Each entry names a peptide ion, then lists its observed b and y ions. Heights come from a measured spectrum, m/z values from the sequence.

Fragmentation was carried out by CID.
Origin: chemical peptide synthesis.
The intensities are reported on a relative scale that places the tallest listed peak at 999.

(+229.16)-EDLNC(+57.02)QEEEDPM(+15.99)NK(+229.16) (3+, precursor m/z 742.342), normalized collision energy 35
1. (1491.611,444) "b10"
2. (1376.584,222) "b9"
3. (1247.541,95) "b8"
4. (1236.562,48) "y8"
5. (1118.499,254) "b7"
6. (1107.519,48) "y7"
7. (989.456,365) "b6"
8. (978.476,127) "y6"
9. (861.397,206) "b5"
10. (849.434,428) "y5"
11. (819.850,32) "y11 2+"
12. (762.829,32) "y10 2+"
13. (734.407,777) "y4"
14. (701.367,254) "b4"
15. (682.814,79) "y9 2+"
16. (637.354,95) "y3"
17. (618.784,48) "y8 2+"
18. (587.324,238) "b3"
19. (554.263,63) "y7 2+"
20. (490.319,333) "y2"
21. (474.240,79) "b2"
22. (425.221,270) "y5 2+"
23. (376.276,285) "y1"
24. (367.707,999) "y4 2+"
25. (359.213,254) "b1"
26. (319.181,32) "y3 2+"
27. (245.663,32) "y2 2+"

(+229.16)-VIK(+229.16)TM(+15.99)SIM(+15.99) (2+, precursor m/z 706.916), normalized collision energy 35
1. (1247.780,20) "b7"
2. (1134.696,10) "b6"
3. (1084.594,60) "y7"
4. (1047.664,20) "b5"
5. (971.510,40) "y6"
6. (900.628,30) "b4"
7. (799.581,60) "b3"
8. (624.393,999) "b7 2+"
9. (614.252,50) "y5"
10. (567.852,130) "b6 2+"
11. (542.801,150) "y7 2+"
12. (524.335,130) "b5 2+"
13. (513.205,10) "y4"
14. (450.818,50) "b4 2+"
15. (442.323,40) "b2"
16. (366.169,10) "y3"
17. (329.239,90) "b1"
18. (279.137,10) "y2"

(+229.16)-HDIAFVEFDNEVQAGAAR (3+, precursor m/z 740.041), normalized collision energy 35
1. (1306.602,51) "y12"
2. (1303.652,17) "b9"
3. (1177.560,102) "y11"
4. (1041.557,152) "b7"
5. (1030.491,152) "y10"
6. (1022.502,271) "b17 2+"
7. (986.984,610) "b16 2+"
8. (951.465,406) "b15 2+"
9. (922.954,779) "b14 2+"
10. (915.464,186) "y9"
11. (912.514,660) "b6"
12. (887.436,898) "b13 2+"
13. (823.407,694) "b12 2+"
14. (813.446,85) "b5"
15. (801.421,85) "y8"
16. (776.873,169) "y14 2+"
17. (773.872,999) "b11 2+"
18. (709.351,322) "b10 2+"
19. (703.339,102) "y13 2+"
20. (672.379,390) "y7"
21. (666.377,135) "b4"
22. (653.805,85) "y12 2+"
23. (652.330,372) "b9 2+"
24. (595.340,68) "b3"
25. (594.816,135) "b8 2+"
26. (589.283,186) "y11 2+"
27. (573.310,491) "y6"
28. (521.282,288) "b7 2+"
29. (482.256,51) "b2"
30. (458.236,68) "y9 2+"
31. (456.761,390) "b6 2+"
32. (445.252,322) "y5"
33. (407.226,135) "b5 2+"
34. (401.214,68) "y8 2+"
35. (374.215,237) "y4"
36. (367.229,17) "b1"
37. (317.193,119) "y3"
38. (287.159,406) "y6 2+"
39. (246.156,68) "y2"

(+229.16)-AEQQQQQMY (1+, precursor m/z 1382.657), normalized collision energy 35
1. (1201.583,999) "b8"
2. (1070.543,959) "b7"
3. (942.484,500) "b6"
4. (814.426,340) "b5"
5. (686.367,210) "b4"
6. (558.308,120) "b3"
7. (430.250,60) "b2"